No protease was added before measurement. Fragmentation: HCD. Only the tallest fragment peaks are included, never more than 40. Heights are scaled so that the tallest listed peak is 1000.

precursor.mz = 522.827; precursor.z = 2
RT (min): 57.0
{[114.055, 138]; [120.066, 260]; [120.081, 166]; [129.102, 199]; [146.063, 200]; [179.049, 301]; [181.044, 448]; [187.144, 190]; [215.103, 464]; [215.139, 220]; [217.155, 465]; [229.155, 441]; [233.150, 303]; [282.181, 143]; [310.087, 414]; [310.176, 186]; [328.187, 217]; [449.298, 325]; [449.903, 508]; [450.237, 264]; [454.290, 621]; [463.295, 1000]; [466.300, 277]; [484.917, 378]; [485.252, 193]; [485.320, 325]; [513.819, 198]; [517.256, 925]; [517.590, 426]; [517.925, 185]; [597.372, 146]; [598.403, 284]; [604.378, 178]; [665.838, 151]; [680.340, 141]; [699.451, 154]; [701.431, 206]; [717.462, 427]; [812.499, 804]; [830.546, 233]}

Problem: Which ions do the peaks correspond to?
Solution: 120.066: y1 | 233.150: y2 | 604.378: y5 | 717.462: y6 | 830.546: y7 | 466.300: y8 2+ | 114.055: b1 | 215.103: b2 | 328.187: b3 | 597.372: b5 | 812.499: b7 | 463.295: b8 2+ | 215.139: y2-H2O | 699.451: y6-H2O | 310.176: b3-H2O | 454.290: b8-H2O 2+ | 513.819: p-H2O 2+ | 485.320: int(LRSK)

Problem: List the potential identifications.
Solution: [+42.0106]-ATLLRSKLT [secure]

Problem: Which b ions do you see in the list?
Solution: b1, b2, b3, b5, b7 and b8.

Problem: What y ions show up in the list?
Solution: y1, y2, y5, y6, y7 and y8.

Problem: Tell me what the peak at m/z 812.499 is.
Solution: The annotation at m/z 812.499 is b7, which stands for the first 7 residues (ATLLRSK), charge 1+.

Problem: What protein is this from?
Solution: Vesicular inhibitory amino acid transporter (Slc32a1, O35633), residues 2 to 10.